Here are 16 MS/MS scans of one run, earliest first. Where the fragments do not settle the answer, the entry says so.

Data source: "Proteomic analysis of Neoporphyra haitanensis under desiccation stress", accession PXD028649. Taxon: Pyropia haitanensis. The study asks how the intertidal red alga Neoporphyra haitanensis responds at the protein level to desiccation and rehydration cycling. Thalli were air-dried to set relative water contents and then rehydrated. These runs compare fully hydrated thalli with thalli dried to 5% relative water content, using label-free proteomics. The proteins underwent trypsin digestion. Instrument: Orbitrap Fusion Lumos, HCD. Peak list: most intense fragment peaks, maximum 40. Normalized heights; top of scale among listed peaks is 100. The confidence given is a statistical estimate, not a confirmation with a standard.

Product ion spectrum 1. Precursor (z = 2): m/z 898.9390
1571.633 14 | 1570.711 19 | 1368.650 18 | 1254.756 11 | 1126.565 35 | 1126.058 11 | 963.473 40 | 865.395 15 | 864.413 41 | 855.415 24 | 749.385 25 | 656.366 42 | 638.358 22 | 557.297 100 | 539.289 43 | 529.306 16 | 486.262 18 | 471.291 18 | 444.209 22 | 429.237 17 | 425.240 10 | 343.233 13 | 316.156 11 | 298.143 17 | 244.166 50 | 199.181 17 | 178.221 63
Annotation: 864.413 (y_8), 749.385 (y_7), 1570.711 (y_15), 1368.650 (y_13), 486.262 (b_5), 199.181 (a_2), 429.237 (b_4)
Best candidate: LLDSGGQYVDGTTDVTR (90%)
Molecular formula: C75H121N21O30
Mass error: +2.6 ppm
Share of listed intensity explained: 21%
Peptide ends: one end was not made by the enzyme
Residues whose order the peaks leave open: D3-S4, G6-V9, G11-R17

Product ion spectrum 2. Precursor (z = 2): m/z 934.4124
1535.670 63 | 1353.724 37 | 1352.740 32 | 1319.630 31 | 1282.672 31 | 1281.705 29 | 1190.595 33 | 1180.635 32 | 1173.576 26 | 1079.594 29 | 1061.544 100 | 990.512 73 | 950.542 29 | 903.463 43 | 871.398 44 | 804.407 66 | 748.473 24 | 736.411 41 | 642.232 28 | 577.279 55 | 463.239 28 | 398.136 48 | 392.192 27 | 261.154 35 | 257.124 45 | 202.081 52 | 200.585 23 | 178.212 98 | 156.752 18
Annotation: 1061.544 (y_10), 990.512 (y_9), 804.407 (y_7), 577.279 (y_5), 202.081 (b_3), 903.463 (y_8), 261.154 (y_2), 1190.595 (y_11), 1319.630 (y_12), 463.239 (y_4), 392.192 (y_3), 1173.576 (y_11-NH3)
Best candidate: SGGMSEEEASVNLNAMNK (99%)
Molecular formula: C73H122N22O31S2
Mass error: +0.8 ppm
Share of listed intensity explained: 47%
Peptide ends: one end was not made by the enzyme
Residues whose order the peaks leave open: S1-G3, M4-E6, N12-L13, N17-K18

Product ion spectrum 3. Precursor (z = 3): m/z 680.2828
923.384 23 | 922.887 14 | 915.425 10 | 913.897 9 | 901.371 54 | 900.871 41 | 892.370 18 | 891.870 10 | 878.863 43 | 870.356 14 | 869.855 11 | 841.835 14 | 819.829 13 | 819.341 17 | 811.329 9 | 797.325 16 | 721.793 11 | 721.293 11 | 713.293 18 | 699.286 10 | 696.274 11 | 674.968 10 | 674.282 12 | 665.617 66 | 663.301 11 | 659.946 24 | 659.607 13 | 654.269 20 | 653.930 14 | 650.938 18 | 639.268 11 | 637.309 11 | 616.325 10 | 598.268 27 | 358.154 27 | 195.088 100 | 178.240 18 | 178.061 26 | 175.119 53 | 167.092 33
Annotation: 195.088 (b_2), 175.119 (y_1), 167.092 (a_2), 358.154 (b_3), 598.268 (y_4), 923.384 (y_15 2+ isotope), 713.293 (y_5), 922.887 (y_15 2+), 674.282 (precursor-H2O 3+), 696.274 (y_5-NH3), 721.793 (b_13 2+ isotope), 721.293 (b_13 2+)
Best candidate: GHYLNVTAATMEDMYER and a calcium ion in place of two protons (+37.947 Da), position not fixed by the fragments (40%)

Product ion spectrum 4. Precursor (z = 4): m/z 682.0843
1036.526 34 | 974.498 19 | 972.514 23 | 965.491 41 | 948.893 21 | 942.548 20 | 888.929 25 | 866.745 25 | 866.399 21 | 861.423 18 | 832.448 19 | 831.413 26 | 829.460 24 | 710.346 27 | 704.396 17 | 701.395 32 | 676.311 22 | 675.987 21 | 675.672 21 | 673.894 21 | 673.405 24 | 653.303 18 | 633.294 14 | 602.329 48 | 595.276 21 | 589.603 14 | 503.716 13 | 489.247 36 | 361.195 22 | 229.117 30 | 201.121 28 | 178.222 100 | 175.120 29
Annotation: 602.329 (y_5), 489.247 (y_4), 701.395 (y_6), 175.120 (y_1), 710.346 (y_12 2+), 831.413 (y_14 2+), 888.929 (y_15 2+), 829.460 (y_7), 942.548 (y_8), 653.303 (y_11-NH3 2+)
Best candidate: KSEVFSTAVDNQPNVEIQVLQGER, carrying a calcium ion in place of two protons (+37.947 Da) at an undetermined site (40%)

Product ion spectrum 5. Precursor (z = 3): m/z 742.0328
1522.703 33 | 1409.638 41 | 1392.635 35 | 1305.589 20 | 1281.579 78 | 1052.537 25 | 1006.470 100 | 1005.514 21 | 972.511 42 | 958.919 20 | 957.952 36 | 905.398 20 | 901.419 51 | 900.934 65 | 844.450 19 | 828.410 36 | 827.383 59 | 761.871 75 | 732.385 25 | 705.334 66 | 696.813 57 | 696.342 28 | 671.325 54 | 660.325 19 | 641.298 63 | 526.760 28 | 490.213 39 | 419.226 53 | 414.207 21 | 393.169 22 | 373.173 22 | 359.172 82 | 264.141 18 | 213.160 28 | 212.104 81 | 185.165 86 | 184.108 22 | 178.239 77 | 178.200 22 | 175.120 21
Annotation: 1006.470 (y_19 2+), 185.165 (a_2), 359.172 (PNF internal), 212.104 (PN internal), 1281.579 (y_13), 761.871 (y_15 2+), 705.334 (y_14 2+), 900.934 (y_17 2+), 641.298 (y_13 2+), 827.383 (y_16 2+), 696.813 (y_14-NH3 2+), 419.226 (y_5), 1409.638 (y_14), 490.213 (PNFM internal), 957.952 (y_18 2+), 1392.635 (y_14-NH3), 1522.703 (y_15), 213.160 (b_2), 526.760 (y_10 2+), 184.108 (PN-CO internal)
Best candidate: VIPNFMIQGGDFTNRN[Deamidated]GTGGK (80%)

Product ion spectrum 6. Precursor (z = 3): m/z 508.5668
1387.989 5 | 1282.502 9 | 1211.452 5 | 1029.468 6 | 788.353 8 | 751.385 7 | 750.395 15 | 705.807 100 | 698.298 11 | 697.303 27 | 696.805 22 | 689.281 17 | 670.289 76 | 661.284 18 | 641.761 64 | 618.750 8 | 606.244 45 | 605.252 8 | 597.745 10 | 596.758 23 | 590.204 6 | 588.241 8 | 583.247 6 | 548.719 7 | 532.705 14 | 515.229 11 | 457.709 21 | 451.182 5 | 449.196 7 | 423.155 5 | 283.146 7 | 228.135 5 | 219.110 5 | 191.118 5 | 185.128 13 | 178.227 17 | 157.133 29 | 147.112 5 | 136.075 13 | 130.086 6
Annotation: 705.807 (y_12 2+), 670.289 (y_11 2+), 157.133 (a_2), 697.303 (y_12-NH3 2+), 596.758 (y_10 2+), 696.805 (y_12-H2O 2+), 661.284 (y_11-H2O 2+), 185.128 (b_2), 136.075 (immonium Y), 515.229 (y_9 2+), 588.241 (y_10-NH3 2+), 130.086 (y_1-NH3), 147.112 (y_1)
Best candidate: LAFYDYIGNNPAK with a calcium ion in place of two protons (+37.947 Da); the site is not settled (25%)

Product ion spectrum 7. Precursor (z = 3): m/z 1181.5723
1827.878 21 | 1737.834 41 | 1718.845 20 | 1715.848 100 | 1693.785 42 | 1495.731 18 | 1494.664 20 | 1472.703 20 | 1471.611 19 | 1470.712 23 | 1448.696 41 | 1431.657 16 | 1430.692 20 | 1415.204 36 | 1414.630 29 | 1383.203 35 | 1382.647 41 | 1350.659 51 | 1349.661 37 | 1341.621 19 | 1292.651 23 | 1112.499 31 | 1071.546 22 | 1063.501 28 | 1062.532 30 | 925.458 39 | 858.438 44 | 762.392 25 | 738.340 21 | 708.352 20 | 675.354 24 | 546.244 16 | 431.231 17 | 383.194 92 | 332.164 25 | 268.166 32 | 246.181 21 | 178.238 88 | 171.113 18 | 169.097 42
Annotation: 1715.848 (y_16), 858.438 (y_16 2+), 1448.696 (y_13), 1382.647 (b_26-NH3 2+), 925.458 (y_8), 268.166 (PAV internal), 1062.532 (y_9), 1063.501 (b_10), 762.392 (y_7), 675.354 (y_6), 738.340 (b_7), 246.181 (y_2), 1430.692 (y_13-H2O), 171.113 (b_2), 431.231 (b_4), 1431.657 (y_13-NH3)
Best candidate: GIYPAVDPLDSTSTM[Oxidation]LQPGIVGTEHYSTAQEVK with a sodium ion in place of a proton (+21.982 Da) (unlocalised) (40%)

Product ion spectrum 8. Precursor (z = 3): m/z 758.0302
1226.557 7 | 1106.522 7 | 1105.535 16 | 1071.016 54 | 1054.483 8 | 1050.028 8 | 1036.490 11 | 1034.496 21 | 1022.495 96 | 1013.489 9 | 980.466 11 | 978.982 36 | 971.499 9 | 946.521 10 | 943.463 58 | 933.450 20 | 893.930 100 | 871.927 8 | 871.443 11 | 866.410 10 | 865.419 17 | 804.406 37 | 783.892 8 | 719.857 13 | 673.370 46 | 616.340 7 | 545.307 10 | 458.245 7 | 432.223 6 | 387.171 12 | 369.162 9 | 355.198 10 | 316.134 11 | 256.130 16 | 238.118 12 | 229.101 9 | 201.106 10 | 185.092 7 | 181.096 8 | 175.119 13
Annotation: no assignments
Best candidate: unknown

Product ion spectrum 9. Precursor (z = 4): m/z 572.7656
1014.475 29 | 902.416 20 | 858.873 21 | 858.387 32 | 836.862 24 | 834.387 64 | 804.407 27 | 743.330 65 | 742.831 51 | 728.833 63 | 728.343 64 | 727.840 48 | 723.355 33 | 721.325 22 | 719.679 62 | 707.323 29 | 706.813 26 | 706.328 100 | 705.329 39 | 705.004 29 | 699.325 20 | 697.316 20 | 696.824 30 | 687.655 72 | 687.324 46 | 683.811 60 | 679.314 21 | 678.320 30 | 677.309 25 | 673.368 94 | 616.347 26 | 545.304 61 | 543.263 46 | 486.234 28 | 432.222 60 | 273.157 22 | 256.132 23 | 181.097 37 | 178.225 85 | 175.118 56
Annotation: 706.328 (b_7), 673.368 (y_6), 834.387 (b_8), 728.343 (y_13 2+ isotope), 545.304 (y_4), 432.222 (y_3), 175.118 (y_1), 727.840 (y_13 2+), 543.263 (b_6), 1014.475 (b_10-H2O), 486.234 (b_5), 804.407 (y_7), 616.347 (y_5), 256.132 (PSA internal), 273.157 (y_4 2+), 679.314 (y_12 2+)
Best candidate: MPSAVGYQPTLATEMGALQER with a calcium ion in place of two protons (+37.947 Da) (unlocalised) (90%)

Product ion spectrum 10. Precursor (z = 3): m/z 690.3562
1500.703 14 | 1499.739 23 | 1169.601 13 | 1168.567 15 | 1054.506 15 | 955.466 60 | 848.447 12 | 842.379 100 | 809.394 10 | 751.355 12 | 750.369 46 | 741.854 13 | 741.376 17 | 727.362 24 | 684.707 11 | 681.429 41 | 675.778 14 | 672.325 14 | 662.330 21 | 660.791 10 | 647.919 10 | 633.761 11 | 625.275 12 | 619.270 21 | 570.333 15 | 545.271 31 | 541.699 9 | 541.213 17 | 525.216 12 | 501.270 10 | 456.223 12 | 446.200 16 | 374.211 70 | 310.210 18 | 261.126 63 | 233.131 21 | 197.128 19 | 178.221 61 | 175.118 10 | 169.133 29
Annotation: 842.379 (y_9), 374.211 (b_3), 261.126 (b_2), 955.466 (y_10), 750.369 (y_15 2+), 545.271 (PSFNV internal), 727.362 (y_8), 1499.739 (y_15), 233.131 (a_2), 197.128 (b_2-CH4SO), 570.333 (b_5), 1168.567 (y_12), 741.854 (y_15-NH3 2+)
Best candidate: M[Oxidation]LLPVPSFNVIN[Deamidated]GGSHAGNK (90%)
Molecular formula: C91H145N25O28S
Mass error: +2.7 ppm
Share of listed intensity explained: 53%
Residues whose order the peaks leave open: M1-L2, P4-V5, P6-F8, N9-V10, G13-K20

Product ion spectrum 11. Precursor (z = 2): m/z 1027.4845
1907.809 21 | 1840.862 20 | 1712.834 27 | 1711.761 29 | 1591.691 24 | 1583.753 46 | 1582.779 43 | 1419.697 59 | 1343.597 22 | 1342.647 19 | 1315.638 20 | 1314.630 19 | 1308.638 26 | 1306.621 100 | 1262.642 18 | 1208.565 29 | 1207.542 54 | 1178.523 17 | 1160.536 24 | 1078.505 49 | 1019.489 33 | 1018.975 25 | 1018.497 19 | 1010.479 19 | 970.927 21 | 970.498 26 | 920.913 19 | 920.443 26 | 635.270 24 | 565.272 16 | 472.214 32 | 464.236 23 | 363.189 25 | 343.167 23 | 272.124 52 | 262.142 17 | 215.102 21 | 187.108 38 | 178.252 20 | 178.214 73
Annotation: 1306.621 (y_12), 1419.697 (y_13), 1207.542 (y_11), 272.124 (b_3), 1582.779 (y_14), 187.108 (a_2), 920.443 (y_17 2+), 1018.975 (precursor-NH3 2+), 363.189 (y_3), 635.270 (b_6), 464.236 (y_4), 343.167 (b_4), 215.102 (b_2), 1018.497 (precursor-H2O 2+), 262.142 (y_2), 565.272 (y_5)
Best candidate: DVGAEYIVESTGVFTTTDK and a sodium ion in place of a proton (+21.982 Da), position not fixed by the fragments (90%)

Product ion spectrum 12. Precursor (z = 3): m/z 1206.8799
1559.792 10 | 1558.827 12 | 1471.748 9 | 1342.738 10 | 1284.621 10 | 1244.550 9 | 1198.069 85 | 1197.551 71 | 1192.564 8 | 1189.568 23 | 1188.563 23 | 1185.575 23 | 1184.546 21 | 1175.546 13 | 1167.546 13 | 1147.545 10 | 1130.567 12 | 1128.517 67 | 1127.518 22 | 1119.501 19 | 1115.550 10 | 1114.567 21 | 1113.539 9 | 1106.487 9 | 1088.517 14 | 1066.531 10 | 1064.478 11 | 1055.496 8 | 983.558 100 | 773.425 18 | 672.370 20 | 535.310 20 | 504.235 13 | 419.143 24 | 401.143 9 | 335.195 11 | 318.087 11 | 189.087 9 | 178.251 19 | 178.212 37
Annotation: 983.558 (y_9), 419.143 (b_4), 672.370 (y_6), 535.310 (y_5), 773.425 (y_7), 1088.517 (y_20-H2O 2+), 335.195 (y_3), 1471.748 (y_13), 189.087 (b_2)
Best candidate: TSDDLGAGDQGIM[Oxidation]FGYATNESEDLMPLTHSLSTK selected as M+1 (75%); TSDDLGAGDQGIMFGYATNESEDLM[Oxidation]PLTHSLSTK selected as M+1 (10%)
These differ only in where the modification sits.

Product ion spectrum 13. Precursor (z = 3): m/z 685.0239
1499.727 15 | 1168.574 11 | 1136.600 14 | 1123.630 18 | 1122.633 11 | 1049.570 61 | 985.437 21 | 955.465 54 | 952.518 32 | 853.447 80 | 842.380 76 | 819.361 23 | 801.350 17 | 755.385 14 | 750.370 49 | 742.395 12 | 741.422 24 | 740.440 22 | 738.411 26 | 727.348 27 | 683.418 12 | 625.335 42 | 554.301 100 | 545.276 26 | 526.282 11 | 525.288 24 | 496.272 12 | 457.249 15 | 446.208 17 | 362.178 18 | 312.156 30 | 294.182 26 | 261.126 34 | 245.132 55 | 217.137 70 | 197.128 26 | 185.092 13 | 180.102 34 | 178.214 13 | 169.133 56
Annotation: 842.380 (y_9), 217.137 (a_2), 245.132 (b_2), 955.465 (y_10), 750.370 (y_15 2+), 952.518 (y_19-H2O 2+), 727.348 (y_8), 294.182 (PVP internal), 738.411 (b_7), 545.276 (PSFNV internal), 446.208 (PSFN internal), 1499.727 (y_15), 1168.574 (y_12), 526.282 (y_5)
Best candidate: MLLPVPSFNVIN[Deamidated]GGSHAGNK (90%)
Molecular formula: C91H145N25O27S
Mass error: +1.8 ppm
Share of listed intensity explained: 40%
Residues whose order the peaks leave open: M1-L2, L3-V5, P6-S7, N9-V10, G13-S15, H16-K20

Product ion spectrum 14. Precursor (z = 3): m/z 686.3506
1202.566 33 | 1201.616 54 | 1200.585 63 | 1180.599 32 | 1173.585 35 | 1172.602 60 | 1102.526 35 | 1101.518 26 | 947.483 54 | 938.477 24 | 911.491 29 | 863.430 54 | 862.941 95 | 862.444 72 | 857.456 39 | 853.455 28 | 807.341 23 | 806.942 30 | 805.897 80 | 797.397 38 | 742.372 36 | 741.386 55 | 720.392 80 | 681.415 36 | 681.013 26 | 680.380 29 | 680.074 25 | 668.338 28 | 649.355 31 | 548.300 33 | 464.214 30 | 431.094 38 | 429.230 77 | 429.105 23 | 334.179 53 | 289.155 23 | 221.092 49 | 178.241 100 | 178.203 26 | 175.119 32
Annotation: no assignments
Best candidate: no peptide assigned

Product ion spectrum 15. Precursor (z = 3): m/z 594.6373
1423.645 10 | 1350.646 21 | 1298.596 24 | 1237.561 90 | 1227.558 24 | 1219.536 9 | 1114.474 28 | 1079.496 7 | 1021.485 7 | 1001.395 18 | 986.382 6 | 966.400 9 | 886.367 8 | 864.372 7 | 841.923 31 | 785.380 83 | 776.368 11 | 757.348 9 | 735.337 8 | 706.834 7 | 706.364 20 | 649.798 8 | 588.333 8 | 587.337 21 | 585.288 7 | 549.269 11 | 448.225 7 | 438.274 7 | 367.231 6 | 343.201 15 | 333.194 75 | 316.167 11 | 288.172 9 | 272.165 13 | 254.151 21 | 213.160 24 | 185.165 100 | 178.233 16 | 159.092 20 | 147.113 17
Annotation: 185.165 (a_2), 785.380 (y_14 2+), 333.194 (y_2), 841.923 (y_15 2+), 1114.474 (y_9), 213.160 (b_2), 1227.558 (y_10), 1298.596 (y_11), 159.092 (immonium W), 1001.395 (y_8), 147.113 (y_1), 343.201 (GTLA internal), 549.269 (y_4), 776.368 (y_14-H2O 2+), 316.167 (y_2-NH3), 649.798 (y_11 2+), 735.337 (y_6), 886.367 (y_7), 448.225 (y_3)
Best candidate: VLGTLALLDEGETDWK plus a sodium ion in place of a proton (+21.982 Da), site not determined (90%)

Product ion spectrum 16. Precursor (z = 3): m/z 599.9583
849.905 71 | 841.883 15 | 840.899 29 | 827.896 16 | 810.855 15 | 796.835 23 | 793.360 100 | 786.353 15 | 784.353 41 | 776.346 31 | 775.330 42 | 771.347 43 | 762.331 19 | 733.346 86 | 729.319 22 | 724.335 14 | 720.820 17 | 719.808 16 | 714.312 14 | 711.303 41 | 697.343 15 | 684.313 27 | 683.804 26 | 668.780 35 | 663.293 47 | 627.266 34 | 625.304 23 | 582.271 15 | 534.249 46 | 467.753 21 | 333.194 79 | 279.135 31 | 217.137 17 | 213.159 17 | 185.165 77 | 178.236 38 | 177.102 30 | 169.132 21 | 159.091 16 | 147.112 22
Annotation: no assignments
Best candidate: none found